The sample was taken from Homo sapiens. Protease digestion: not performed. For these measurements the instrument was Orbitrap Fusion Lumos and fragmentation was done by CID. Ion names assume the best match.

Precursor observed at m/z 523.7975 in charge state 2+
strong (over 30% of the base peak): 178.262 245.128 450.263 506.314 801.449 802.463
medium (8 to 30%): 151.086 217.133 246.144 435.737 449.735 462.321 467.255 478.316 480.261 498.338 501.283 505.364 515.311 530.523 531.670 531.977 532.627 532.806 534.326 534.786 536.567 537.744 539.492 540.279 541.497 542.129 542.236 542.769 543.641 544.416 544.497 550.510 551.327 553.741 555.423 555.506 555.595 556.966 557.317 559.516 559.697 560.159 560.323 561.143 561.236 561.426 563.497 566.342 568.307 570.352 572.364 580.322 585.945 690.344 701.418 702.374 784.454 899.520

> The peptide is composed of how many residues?
9 residues.

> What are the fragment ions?
246.144 [y2] | 701.418 [y6] | 802.463 [y7] | 899.520 [y8] | 450.263 [y8^2] | 245.128 [b2] | 702.374 [b6] | 801.449 [b7] | 784.454 [y7-H2O] | 449.735 [b8-NH3^2] | 217.133 [a2]

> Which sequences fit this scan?
FPTDKIVNL
Match confidence: 99%
Alternatives: -

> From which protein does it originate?
Transcription factor NF-E2 45 kDa subunit (NFE2, Q16621), residues 237 to 245.